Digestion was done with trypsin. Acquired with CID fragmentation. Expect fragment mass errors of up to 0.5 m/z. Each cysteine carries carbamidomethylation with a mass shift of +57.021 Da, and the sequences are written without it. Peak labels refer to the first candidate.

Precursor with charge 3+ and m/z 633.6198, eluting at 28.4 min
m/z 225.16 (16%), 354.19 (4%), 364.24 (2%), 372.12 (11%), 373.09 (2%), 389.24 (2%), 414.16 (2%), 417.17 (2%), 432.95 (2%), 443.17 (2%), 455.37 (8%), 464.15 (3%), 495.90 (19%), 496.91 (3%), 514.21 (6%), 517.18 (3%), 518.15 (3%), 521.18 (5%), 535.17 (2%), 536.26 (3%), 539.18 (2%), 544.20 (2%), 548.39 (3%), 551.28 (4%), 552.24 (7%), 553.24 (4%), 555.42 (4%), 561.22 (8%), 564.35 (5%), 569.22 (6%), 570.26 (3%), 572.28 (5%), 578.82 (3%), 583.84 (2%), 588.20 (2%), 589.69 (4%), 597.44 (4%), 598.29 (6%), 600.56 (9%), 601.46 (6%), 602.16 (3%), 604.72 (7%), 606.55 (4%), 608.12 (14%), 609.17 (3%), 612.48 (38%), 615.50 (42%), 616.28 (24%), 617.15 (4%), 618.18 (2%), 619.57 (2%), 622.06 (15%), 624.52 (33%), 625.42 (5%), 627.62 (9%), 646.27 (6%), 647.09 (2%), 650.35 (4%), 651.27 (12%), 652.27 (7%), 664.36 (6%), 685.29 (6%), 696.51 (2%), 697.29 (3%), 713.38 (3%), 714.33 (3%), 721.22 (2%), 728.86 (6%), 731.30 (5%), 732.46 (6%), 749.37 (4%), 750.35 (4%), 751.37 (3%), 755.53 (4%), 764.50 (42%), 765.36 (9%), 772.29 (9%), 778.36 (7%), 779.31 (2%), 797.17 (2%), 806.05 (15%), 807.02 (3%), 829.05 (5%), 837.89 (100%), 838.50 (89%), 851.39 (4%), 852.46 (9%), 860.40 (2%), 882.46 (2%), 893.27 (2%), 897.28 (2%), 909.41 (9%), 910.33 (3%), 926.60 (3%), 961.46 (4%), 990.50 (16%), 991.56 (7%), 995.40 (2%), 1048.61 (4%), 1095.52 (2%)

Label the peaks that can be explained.
- 225.16: b2
- 354.19: b3-H2O
- 372.12: b3
- 373.09: b3 13C
- 443.17: b4
- 455.37: b8++
- 464.15: y4
- 495.90: y10++
- 521.18: y5
- 572.28: b5
- 608.12: y6
- 609.17: y6 13C
- 627.62: precursor-H2O+++
- 728.86: y14++
- 764.50: y15++
- 772.29: b7
- 778.36: y8
- 779.31: y8 13C
- 837.89: y16++
- 909.41: b8
- 910.33: b8 13C
- 990.50: y10
- 991.56: y10 13C

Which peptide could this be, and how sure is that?
1. SHFAEAEHPDGISGAM[+15.9949]AR (confidence 99%)

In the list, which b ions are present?
b2, b3, b4, b5, b7 and b8.

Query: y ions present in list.
y4, y5, y6, y8, y10, y14, y15 and y16.

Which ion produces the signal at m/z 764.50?
The peak at m/z 764.50 is the ion y15++, which here means the last 15 residues (AEAEHPDGISGAMAR), charge 2+.

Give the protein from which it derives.
Alanine racemase, catabolic (dadX, Q8X4I9), residues 158 to 175.